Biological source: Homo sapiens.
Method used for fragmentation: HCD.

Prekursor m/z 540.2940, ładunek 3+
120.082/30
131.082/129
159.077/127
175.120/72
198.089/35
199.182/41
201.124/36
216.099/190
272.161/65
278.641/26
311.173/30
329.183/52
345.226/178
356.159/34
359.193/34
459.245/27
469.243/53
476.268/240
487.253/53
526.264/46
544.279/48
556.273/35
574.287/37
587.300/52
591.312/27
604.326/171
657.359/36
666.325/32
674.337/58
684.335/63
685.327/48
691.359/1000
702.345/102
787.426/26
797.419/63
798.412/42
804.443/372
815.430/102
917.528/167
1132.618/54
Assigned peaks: [(175.120, "y1+ +R"), (345.226, "y3+ +GI"), (476.268, "y4+ +M"), (604.326, "y5+ +Q"), (691.359, "y6+ +S"), (804.443, "y7+ +I"), (917.528, "y8+ +L"), (1132.618, "y10+ +SQ"), (159.077, "b2+ +SA"), (272.161, "b3+ +L"), (359.193, "b4+ +S"), (487.253, "b5+ +Q"), (574.287, "b6+ +S"), (702.345, "b7+ +Q"), (815.430, "b8+ +L"), (459.245, "y4-NH3+"), (587.300, "y5-NH3+"), (674.337, "y6-NH3+"), (469.243, "b5-H2O+"), (556.273, "b6-H2O+"), (684.335, "b7-H2O+"), (797.419, "b8-H2O+"), (131.082, "a2+"), (198.089, "int. SQ-H2O"), (201.124, "int. LS"), (216.099, "int. SQ"), (311.173, "int. LSQ-H2O"), (329.183, "int. LSQ")]
Top candidate: SALSQSQLISQMGIR
Match confidence: 99%
Close rivals: none
Chemical formula: C67H119N21O23S
Calculated mass: 1617.8508 Da
Precursor mass error: +5.8 ppm
Matched intensity: 89%
Cleavages seen: 12 of 14
From protein: TOX high mobility group box family member 2 (TOX2, Q96NM4)
Location: 178-192
Protein's organism: Homo sapiens
Neutral mass: 1617.860 Da
Residues the ladder does not order: S1-A2, G13-I14